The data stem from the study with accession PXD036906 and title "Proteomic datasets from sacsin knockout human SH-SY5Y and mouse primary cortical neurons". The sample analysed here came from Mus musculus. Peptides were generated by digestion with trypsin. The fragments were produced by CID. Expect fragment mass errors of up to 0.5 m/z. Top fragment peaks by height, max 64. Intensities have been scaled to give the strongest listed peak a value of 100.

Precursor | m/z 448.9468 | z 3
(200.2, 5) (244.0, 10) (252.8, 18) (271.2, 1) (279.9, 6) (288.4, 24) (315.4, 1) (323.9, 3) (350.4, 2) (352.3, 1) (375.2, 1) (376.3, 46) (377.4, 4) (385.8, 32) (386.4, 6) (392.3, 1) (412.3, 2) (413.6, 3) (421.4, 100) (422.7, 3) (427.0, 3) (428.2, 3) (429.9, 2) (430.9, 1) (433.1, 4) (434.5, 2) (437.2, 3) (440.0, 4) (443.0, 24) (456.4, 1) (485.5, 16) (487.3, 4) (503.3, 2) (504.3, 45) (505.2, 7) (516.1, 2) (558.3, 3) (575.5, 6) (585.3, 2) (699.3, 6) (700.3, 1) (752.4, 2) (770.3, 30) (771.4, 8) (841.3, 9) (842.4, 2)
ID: (tmt)-IIEGGAAQK(tmt)
Conf.: 0.99
Alternative assignments: -
Calculated monoisotopic mass: 1343.8178 Da
Precursor mass error: +0.5 ppm
Explained intensity: 85%
Protein: Disks large homolog 3 (Dlg3, P70175)
Marked peaks: y1 +K(tmt) 376.3; y2 +Q 504.3; y2(2+) 252.8; y3 +A 575.5; y3(2+) 288.4; y4(2+) +A 323.9; b5 699.3; b6 +A 770.3; b6(2+) 385.8; b7 +A 841.3; b7(2+) 421.4; b8(2+) +Q 485.5; y2-17 487.3; y3-17 558.3; a2 428.2; p-18(3+) 443.0; y1 iso1 377.4; y2 iso1 505.2; b5 iso1 700.3; b6 iso1 771.4; b7 iso1 842.4